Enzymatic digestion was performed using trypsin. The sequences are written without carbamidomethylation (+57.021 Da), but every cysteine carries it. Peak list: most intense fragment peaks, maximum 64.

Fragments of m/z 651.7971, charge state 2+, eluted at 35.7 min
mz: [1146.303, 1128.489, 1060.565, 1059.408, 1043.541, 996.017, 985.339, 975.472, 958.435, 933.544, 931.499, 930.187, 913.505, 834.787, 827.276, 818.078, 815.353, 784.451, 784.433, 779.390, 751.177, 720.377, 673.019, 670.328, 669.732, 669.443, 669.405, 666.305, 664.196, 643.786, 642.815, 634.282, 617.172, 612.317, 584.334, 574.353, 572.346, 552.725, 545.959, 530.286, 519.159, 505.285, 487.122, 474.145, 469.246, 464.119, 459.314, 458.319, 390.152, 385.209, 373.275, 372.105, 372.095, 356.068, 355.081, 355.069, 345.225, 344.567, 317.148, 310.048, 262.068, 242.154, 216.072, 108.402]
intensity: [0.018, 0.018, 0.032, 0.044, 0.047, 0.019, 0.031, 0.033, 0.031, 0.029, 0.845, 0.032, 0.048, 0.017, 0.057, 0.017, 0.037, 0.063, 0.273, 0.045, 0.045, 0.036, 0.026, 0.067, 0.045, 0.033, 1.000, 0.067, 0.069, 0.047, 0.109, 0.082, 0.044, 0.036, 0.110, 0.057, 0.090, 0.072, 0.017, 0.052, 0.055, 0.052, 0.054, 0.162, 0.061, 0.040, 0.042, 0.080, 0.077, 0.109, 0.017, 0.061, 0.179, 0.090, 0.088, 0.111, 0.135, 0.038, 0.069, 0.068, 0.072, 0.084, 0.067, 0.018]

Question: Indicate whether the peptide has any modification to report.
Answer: Reportable modification: yes; phosphorylation on Y1.

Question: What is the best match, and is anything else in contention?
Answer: Y(ph)QFDPNLGIR
Match probability: 0.99
Other contenders: none in contention

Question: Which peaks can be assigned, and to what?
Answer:
669.405: y6
931.499: y8
784.433: y7
372.095: b2
345.225: y3
355.069: b2-NH3
572.346: y5
827.276: b6-H2O
519.159: b3
530.286: y9 2+
617.172: b4-NH3
1128.489: b9

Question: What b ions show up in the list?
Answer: b2, b3 and b9.

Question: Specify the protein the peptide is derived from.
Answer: Proteasome adapter and scaffold protein ECM29 (ECPAS, Q5VYK3), residues 1130 to 1139.